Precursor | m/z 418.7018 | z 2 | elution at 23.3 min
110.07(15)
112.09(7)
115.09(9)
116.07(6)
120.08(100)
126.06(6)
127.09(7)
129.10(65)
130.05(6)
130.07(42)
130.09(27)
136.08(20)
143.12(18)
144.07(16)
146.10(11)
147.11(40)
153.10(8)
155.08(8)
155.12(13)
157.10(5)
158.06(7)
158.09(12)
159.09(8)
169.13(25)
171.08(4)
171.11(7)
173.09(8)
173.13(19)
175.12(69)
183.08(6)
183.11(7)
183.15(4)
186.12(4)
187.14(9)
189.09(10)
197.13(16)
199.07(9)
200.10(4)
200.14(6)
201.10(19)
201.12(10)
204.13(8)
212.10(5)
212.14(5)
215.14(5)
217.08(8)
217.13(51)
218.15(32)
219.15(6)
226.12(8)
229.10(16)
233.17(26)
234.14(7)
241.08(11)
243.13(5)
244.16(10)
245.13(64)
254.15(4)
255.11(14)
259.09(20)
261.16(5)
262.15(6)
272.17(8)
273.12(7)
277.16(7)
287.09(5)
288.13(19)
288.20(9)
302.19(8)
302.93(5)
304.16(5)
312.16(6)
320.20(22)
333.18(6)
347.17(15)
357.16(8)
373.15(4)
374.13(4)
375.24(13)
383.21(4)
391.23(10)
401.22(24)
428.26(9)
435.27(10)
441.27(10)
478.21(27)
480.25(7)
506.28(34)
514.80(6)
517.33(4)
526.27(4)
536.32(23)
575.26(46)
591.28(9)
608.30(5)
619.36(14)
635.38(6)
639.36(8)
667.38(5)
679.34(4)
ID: [+26.0157]-MAQFDAK
Match confidence: 90%
Lower-ranked matches: none
Protein's organism: Homo sapiens
Residues the ladder does not order: none
Peak labels: 120.08 imm(F) | 129.10 y1-H2O | 130.07 a1 | 130.09 y1-NH3 | 147.11 y1 | 158.06 b1 | 200.14 y2-H2O | 201.10 a2 | 201.12 y2-NH3 | 218.15 y2 | 229.10 b2 | 333.18 y3 | 357.16 b3 | 480.25 y4 | 591.28 y5-NH3 | 608.30 y5 | 679.34 y6

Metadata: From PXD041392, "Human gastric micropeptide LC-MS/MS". Species sampled: Homo sapiens. Sample details: extract: 3-10 kDa ultrafiltration fraction. Protease for the digest: trypsin. Acquired on Orbitrap Fusion Lumos with HCD.